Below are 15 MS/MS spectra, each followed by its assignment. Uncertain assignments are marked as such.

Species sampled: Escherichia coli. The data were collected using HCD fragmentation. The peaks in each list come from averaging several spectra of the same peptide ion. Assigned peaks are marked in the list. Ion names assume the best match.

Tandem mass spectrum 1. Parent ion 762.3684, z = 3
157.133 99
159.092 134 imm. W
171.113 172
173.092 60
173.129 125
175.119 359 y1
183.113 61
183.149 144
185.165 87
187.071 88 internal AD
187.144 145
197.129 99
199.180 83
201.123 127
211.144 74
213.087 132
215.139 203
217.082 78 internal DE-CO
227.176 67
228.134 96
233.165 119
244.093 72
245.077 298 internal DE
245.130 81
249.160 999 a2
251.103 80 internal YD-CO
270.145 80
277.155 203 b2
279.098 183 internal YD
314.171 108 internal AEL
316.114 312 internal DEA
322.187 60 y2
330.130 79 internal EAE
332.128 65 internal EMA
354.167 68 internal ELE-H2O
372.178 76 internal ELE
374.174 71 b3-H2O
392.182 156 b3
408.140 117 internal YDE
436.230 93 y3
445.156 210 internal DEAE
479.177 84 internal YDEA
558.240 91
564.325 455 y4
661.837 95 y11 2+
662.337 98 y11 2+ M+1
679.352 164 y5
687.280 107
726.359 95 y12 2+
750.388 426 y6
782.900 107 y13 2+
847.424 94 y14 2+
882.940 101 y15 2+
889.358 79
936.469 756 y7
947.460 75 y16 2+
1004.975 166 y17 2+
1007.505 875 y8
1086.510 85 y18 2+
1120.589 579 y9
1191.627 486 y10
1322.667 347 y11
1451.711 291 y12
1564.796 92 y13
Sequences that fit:
1) IYDEAELEMALAWADKNFR: 0.99
Mods: none
Chemical formula: C103H153N25O32S
Taxon: Escherichia coli

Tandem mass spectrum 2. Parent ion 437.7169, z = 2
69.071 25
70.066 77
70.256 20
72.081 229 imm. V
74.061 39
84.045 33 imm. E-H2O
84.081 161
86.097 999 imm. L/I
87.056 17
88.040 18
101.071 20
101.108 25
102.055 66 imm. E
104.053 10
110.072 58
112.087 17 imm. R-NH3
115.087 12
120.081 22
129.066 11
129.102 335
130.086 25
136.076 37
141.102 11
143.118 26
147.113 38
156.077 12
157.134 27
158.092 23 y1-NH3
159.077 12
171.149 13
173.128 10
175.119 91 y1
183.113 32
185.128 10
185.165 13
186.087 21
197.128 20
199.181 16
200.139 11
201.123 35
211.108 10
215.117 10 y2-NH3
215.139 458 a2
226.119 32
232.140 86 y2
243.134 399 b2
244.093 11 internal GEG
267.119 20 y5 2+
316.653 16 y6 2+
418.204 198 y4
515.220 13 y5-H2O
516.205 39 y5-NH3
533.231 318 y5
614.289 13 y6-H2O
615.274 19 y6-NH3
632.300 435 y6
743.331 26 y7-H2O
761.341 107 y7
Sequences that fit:
1) IEVN[Deamidated]GEGR: 0.99
Mods: deamidation on N4
Chemical formula: C35H59N11O15
Taxon: Escherichia coli

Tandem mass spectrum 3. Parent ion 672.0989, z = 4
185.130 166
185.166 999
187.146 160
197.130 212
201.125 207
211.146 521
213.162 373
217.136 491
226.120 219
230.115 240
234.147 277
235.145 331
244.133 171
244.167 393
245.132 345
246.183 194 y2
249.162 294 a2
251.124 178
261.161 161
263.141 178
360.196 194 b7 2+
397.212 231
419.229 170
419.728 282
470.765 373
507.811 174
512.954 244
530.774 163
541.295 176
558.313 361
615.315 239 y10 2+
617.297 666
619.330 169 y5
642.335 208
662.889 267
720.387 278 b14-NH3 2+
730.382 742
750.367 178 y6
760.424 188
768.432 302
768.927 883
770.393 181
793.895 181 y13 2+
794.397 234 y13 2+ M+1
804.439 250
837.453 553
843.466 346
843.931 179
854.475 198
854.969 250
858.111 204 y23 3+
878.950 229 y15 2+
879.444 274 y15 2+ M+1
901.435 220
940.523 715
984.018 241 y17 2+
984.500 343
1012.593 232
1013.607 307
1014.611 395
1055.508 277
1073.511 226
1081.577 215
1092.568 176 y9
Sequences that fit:
1) IYGGKEAPLAVELDHDKVMNMQVK: 0.90
Mods: none
Chemical formula: C118H193N31O36S2

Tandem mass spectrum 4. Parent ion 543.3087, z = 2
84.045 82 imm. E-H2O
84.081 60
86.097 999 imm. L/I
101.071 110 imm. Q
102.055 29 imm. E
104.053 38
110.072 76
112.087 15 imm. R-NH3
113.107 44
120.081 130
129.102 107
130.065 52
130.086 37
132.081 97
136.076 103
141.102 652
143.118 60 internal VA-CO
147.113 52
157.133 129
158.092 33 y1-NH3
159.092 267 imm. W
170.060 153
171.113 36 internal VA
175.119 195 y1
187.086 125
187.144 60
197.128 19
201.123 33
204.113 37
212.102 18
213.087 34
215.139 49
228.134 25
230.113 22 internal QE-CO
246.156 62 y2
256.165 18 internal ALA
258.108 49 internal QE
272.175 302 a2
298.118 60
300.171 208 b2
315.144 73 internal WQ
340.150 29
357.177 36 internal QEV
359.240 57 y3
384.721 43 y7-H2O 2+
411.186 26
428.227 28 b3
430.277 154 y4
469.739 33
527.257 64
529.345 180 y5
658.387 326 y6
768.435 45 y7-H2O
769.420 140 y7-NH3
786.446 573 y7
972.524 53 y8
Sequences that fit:
1) IWQEVALAR: 0.99
Mods: none
Chemical formula: C50H80N14O13
Taxon: Escherichia coli

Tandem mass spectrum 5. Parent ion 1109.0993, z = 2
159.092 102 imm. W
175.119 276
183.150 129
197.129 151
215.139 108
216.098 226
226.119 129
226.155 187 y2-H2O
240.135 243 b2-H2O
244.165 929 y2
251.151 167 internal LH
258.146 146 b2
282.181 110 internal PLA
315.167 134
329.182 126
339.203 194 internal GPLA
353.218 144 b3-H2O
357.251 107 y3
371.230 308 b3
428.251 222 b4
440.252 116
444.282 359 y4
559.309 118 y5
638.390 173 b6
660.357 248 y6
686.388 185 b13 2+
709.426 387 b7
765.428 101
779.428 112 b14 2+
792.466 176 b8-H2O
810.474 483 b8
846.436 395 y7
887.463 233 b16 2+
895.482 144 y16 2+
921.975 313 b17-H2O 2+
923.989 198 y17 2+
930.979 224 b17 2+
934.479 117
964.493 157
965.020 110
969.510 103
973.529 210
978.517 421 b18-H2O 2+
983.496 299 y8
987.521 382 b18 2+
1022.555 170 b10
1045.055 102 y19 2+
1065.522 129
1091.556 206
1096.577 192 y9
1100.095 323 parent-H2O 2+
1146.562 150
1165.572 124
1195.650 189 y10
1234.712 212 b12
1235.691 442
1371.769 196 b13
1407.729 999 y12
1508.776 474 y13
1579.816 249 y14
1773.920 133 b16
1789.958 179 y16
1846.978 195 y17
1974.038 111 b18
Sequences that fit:
1) KEIGPLATPDVLHWTDSLPK: 0.99
Mods: none
Chemical formula: C102H161N25O30
Taxon: Escherichia coli

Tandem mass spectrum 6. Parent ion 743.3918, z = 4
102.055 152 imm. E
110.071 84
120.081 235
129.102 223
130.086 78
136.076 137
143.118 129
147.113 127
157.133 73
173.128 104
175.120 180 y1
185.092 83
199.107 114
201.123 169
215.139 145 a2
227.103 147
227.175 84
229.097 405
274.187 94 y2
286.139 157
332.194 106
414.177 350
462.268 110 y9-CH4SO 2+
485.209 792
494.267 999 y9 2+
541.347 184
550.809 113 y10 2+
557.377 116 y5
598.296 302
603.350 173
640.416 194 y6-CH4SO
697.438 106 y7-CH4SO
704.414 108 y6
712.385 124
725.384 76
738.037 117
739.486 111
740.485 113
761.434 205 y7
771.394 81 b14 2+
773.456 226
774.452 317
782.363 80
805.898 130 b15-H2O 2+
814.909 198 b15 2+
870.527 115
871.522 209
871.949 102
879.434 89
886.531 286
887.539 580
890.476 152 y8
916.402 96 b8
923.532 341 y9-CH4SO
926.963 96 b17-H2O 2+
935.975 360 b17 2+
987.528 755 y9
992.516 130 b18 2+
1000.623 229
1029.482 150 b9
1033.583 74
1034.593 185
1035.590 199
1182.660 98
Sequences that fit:
1) IEGDDRTELKEALASLELPEGM[Oxidation]GLIVR: 0.90
Mods: oxidation on M22
Chemical formula: C127H216N34O45S
Taxon: Escherichia coli

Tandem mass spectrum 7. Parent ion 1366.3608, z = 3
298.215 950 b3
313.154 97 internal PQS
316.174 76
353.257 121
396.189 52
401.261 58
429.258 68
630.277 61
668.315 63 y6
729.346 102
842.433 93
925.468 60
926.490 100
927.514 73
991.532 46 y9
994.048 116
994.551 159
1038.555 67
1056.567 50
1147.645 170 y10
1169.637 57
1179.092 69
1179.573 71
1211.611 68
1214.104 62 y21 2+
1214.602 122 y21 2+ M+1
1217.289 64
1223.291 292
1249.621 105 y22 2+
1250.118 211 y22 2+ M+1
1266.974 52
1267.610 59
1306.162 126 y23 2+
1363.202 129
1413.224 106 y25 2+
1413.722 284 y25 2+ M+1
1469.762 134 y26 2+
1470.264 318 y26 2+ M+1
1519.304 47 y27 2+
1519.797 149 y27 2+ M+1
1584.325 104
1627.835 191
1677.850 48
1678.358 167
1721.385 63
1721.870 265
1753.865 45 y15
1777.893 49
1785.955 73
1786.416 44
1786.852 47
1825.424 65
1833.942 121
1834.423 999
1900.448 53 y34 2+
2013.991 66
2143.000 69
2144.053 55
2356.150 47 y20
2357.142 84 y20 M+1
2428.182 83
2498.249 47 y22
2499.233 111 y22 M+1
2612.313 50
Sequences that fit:
1) IALM[Oxidation]PQSTSDVLTLLAATLEMQEQYADRPIITMSMAK: 0.90
Mods: oxidation on M4
Chemical formula: C177H298N44O58S4
Taxon: Escherichia coli

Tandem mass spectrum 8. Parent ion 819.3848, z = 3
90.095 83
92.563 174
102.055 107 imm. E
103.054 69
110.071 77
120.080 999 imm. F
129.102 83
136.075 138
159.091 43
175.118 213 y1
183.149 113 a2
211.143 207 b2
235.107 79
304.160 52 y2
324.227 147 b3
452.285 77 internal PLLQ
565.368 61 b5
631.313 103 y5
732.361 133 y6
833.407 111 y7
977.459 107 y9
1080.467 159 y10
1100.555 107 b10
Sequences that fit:
1) IPLLQN[Deamidated]GTFDFECGSTTNNVER: 0.99
Mods: deamidation on N6
Chemical formula: C105H162N28O38S
Taxon: Escherichia coli

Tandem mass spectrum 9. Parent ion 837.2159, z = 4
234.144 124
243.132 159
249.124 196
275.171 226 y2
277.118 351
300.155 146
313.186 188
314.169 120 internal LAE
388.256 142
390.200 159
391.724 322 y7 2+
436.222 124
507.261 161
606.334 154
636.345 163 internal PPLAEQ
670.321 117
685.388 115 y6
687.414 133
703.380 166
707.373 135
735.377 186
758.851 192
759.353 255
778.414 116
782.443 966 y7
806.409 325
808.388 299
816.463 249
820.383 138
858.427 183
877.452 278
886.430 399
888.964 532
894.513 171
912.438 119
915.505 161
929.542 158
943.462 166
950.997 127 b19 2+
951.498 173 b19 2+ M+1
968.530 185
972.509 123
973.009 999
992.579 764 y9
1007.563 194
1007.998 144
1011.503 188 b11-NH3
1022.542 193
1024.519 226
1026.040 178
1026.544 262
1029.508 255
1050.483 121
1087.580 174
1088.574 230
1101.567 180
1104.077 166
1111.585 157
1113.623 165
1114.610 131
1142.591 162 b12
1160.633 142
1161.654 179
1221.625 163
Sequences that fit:
1) ISSLSAGANINNIKPASFDLINIPIPPLAEQK: 0.60

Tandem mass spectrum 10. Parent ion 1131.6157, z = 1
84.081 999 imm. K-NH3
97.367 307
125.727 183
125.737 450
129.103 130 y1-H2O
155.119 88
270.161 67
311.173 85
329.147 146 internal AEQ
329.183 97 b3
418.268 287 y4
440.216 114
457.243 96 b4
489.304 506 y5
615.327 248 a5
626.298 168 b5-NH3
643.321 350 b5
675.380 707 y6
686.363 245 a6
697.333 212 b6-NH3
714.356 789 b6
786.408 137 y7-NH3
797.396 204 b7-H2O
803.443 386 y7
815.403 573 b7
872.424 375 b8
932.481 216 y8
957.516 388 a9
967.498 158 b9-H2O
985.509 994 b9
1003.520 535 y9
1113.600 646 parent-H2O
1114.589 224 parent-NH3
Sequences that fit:
1) KAEQWATGLK: 0.99
Mods: none
Chemical formula: C51H82N14O15
Taxon: Escherichia coli

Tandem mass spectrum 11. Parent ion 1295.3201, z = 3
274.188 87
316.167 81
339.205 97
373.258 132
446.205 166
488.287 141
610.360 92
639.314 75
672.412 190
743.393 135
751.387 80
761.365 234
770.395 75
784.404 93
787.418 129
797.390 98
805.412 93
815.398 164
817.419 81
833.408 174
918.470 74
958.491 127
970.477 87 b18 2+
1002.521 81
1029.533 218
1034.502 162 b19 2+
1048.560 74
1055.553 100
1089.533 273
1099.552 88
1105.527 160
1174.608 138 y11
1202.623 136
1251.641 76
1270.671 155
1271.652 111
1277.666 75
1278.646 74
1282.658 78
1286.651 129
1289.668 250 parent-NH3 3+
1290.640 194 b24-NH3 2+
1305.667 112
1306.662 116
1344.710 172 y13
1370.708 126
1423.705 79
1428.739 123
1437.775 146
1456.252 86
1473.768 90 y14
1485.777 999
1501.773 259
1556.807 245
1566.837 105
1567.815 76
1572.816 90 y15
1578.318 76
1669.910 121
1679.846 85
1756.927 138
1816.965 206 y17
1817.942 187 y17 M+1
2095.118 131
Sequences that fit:
1) ISLDEAM[Oxidation]ASGHVKEQDLVQPFVEGLADIVDMAAIQK: 0.60

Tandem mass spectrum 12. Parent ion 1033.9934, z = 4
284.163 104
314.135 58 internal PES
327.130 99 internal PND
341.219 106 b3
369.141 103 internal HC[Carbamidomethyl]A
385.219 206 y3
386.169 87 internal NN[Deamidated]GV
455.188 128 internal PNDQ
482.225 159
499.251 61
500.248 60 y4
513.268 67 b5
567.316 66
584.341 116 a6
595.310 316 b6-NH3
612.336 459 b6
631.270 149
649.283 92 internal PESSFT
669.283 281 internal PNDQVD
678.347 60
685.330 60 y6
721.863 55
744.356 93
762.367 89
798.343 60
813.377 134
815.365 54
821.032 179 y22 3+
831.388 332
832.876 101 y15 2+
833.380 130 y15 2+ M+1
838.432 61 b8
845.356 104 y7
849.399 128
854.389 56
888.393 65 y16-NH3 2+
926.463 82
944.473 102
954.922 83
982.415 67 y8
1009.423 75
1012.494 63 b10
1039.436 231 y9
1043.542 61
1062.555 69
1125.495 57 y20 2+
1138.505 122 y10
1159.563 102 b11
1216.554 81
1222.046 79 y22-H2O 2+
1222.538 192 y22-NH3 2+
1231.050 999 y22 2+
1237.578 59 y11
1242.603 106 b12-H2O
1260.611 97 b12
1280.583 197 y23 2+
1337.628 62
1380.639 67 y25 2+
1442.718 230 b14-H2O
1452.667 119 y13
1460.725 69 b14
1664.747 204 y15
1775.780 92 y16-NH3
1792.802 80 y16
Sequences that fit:
1) IINN[Deamidated]GVPESSFTLSIVPNDQVDQPDSQVVGHC[Carbamidomethyl]ANDTHK: 0.95
Mods: deamidation on N4 and carbamidomethylation on C32
Chemical formula: C175H274N50O64S
Taxon: Escherichia coli

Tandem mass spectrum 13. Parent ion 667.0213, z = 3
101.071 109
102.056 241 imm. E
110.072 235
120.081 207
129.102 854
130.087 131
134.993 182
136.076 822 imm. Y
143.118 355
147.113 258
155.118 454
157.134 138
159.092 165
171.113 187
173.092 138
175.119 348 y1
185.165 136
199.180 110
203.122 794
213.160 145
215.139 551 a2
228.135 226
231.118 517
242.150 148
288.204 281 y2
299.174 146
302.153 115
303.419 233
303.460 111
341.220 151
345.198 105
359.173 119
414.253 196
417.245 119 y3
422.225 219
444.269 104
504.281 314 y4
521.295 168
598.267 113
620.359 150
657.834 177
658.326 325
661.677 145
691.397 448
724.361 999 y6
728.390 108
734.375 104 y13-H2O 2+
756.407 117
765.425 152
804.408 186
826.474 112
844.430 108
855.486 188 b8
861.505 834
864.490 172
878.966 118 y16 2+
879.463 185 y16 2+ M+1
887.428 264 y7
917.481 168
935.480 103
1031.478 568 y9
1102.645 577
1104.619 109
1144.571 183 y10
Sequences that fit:
1) IEGTLKNVLGSYGYSEIR: 0.99
Mods: none
Chemical formula: C89H143N23O29
Taxon: Escherichia coli

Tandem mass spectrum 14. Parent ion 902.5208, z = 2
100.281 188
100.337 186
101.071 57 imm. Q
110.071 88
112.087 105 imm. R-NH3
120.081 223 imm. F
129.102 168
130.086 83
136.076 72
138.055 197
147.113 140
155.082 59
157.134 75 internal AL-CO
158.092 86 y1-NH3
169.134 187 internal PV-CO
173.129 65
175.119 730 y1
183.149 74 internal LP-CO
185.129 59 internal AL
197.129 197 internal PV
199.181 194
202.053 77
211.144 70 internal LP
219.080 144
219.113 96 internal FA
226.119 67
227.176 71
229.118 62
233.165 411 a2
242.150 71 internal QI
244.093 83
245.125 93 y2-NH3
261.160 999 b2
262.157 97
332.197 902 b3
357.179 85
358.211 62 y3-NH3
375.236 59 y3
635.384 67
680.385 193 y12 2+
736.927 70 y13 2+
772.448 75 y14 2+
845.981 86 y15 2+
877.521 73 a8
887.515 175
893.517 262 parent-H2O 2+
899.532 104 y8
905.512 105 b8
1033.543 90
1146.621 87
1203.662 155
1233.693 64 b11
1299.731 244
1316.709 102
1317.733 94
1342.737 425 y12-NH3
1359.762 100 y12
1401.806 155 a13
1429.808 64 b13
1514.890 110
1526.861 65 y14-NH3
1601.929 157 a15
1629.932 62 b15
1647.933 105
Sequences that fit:
1) IFALPVIEQISPVLSR + a sodium ion in place of a proton (+21.982 Da) (site open): 0.99
Taxon: Escherichia coli

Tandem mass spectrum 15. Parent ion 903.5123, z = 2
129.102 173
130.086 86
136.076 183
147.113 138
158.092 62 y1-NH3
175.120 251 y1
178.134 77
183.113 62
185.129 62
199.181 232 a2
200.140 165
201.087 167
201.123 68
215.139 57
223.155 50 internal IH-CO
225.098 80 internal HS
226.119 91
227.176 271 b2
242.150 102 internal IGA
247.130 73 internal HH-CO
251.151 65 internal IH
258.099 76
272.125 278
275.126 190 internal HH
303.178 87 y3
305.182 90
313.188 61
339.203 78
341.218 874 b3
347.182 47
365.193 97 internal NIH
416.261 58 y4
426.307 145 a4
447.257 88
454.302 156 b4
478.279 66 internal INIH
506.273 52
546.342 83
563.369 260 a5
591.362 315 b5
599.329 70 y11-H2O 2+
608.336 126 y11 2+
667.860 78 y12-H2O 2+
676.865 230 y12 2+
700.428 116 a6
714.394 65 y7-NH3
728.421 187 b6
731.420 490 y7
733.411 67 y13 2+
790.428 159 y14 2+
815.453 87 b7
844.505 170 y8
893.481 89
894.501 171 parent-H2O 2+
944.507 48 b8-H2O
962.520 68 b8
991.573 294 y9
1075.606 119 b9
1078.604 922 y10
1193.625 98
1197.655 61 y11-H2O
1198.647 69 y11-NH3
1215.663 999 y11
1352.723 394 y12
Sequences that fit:
1) IINIHHSFLPAFIGAR: 0.99
Mods: none
Chemical formula: C86H132N24O19
Taxon: Escherichia coli